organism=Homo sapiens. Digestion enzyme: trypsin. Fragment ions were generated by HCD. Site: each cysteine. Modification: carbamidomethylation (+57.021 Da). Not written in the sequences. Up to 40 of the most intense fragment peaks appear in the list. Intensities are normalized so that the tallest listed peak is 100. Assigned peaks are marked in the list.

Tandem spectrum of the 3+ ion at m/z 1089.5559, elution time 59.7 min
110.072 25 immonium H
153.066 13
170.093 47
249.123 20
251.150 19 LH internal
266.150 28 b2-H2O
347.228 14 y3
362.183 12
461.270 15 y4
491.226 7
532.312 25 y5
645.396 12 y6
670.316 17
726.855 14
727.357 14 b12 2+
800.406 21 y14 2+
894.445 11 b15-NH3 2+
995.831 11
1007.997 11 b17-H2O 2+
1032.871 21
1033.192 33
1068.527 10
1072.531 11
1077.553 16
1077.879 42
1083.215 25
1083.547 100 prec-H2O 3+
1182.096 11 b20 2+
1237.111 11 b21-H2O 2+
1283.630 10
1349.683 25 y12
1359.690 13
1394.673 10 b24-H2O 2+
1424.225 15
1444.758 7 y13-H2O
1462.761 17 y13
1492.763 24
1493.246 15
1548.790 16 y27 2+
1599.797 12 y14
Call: [Acetyl]-QLHEQAMQFGQLLTHLDTTQQMIANSLK
Reliability: 90%
Mods: acetylation on the N-terminus | Molecular formula: C141H228N40O45S2 | Error: +7.2 ppm | Share of listed intensity explained: 52% | Protein match: Dynactin subunit 2 (DCTN2, Q13561) | Observed mass: 3265.646 Da